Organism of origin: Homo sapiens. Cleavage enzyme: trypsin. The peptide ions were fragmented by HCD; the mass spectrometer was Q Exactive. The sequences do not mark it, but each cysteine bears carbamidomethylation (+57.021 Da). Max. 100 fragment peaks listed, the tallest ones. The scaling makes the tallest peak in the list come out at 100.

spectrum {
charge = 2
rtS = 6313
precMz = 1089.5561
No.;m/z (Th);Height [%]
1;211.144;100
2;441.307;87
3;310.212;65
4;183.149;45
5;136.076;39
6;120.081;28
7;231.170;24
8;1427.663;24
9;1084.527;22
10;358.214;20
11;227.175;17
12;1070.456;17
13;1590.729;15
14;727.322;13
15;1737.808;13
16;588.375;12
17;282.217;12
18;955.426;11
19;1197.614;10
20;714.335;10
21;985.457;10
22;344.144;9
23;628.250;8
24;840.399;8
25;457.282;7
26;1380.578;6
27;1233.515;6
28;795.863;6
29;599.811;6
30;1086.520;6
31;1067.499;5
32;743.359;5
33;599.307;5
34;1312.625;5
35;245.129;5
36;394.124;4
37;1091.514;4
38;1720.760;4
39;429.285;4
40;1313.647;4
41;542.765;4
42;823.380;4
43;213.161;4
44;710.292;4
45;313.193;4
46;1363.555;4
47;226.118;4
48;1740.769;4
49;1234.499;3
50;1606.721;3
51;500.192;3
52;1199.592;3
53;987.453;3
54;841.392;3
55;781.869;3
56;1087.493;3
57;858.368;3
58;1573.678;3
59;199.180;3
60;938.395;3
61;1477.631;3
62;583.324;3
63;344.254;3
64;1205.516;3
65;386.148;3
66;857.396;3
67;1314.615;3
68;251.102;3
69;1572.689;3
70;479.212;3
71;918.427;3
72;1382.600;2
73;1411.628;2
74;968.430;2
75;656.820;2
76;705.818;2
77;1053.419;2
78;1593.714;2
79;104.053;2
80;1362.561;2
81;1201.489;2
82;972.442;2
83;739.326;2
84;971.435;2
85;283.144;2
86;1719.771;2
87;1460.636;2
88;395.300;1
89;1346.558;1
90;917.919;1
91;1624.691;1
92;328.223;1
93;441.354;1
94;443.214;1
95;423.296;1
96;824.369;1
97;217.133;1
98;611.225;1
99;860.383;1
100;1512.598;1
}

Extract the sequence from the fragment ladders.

The 2+ precursor ion, m/z 1089.5561, has neutral mass 2177.098 Da.

y series, read from the C-terminus, beginning at water plus a proton (19.018):
y2 231.170: +212.152 = a gap that could be L/I + V
y3 344.254: +113.084 = L/I
y4 441.307: +97.053 = P
y5 588.375: +147.068 = F
From the final y ion to the whole peptide (MH+): 1589.73 = a stretch of undetermined residues

b series, N-terminal end first, starting from the mass of a proton (1.007):
b2 227.175: +226.168 = maybe L/I + L/I
b3 358.214: +131.039 = M
b5 583.324: +225.110 = a gap that could be P + Q
b6 743.359: +160.035 = C(+57.02)
b7 857.396: +114.037 = N
b8 985.457: +128.061 = Q
b9 1084.527: +99.070 = V
b10 1197.614: +113.087 = L/I
b12 1427.663: +230.049 = maybe D + D
b13 1590.729: +163.066 = Y
b14 1737.808: +147.079 = F

These singly charged ions give only part of the sequence: [226.168]M[225.110]CNQVL[230.049]YFPL[212.152]. L is written for L/I.

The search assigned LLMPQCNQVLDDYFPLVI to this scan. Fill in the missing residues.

226.168 Da is LL, whose residues add up to 226.168.
225.110 Da is PQ, whose residues add up to 225.111.
230.049 Da is DD, whose residues add up to 230.054.
212.152 Da is VI, whose residues add up to 212.152.
The peptide's calculated mass is 2177.090 Da.

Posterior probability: 0.99
Fragment ions: y2 (231.17) | y3 (344.25) | y4 (441.31) | y5 (588.38) | b2 (227.18) | b3 (358.21) | b5 (583.32) | b6 (743.36) | b7 (857.40) | b8 (985.46) | b9 (1084.53) | b10 (1197.61) | b12 (1427.66) | b13 (1590.73) | b14 (1737.81) | y2-H2O (213.16) | y4-H2O (423.30) | b8-NH3 (968.43) | b9-NH3 (1067.50) | b14-H2O (1719.77) | b14-NH3 (1720.76) | a2 (199.18) | internal-PL-CO (183.15) | internal-PL (211.14) | internal-FP-CO (217.13) | internal-PQ (226.12) | internal-FP (245.13) | internal-PLV (310.21) | internal-LDD (344.14) | internal-PQC (386.15) | internal-DDY (394.12) | internal-VLDD (443.21) | internal-FPLV (457.28) | internal-PQCN (500.19) | internal-PQCNQ (628.25) | internal-PQCNQV (727.32) | Imm-M (104.05) | Imm-F (120.08) | Imm-Y (136.08)